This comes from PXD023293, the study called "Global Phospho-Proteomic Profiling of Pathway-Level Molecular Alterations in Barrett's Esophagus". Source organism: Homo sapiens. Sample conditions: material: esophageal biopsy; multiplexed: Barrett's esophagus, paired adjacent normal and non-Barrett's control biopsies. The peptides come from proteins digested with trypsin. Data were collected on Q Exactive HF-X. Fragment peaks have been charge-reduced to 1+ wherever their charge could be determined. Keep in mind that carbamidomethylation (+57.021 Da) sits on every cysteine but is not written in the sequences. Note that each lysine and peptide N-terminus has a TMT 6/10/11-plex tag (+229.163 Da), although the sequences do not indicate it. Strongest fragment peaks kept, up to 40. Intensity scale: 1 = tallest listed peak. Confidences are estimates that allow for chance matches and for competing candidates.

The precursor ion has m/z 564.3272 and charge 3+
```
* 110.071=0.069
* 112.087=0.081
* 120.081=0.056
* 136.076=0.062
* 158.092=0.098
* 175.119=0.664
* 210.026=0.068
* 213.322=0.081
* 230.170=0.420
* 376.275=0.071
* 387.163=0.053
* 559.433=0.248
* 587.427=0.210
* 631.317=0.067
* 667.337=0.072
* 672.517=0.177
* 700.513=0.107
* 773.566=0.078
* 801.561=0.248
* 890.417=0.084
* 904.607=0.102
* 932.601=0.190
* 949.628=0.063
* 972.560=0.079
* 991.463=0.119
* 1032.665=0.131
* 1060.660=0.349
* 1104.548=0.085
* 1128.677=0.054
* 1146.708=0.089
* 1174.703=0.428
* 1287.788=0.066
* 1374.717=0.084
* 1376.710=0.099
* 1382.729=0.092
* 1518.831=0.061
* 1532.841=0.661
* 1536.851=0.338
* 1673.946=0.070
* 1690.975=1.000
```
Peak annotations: p at 1690.98 | y1 at 175.12 | b6 at 1174.70 | whole tag at 230.17 | b5 at 1060.66 | a1 at 559.43 | b3 at 801.56 | b1 at 587.43 | b4 at 932.60 | a2 at 672.52 | a5 at 1032.67 | y8 at 991.46 | b2 at 700.51 | a4 at 904.61 | y1-NH3 at 158.09 | a6 at 1146.71 | y9 at 1104.55 | y7 at 890.42 | imm R-NH3 at 112.09 | a3 at 773.57 | y5 at 631.32 | b7 at 1287.79 | y3-NH3 at 387.16
Leading candidate: KITMQNLNDR [75%]; alternatively KLTMQNLNDR [20%]
Neutral mass: 1689.960 Da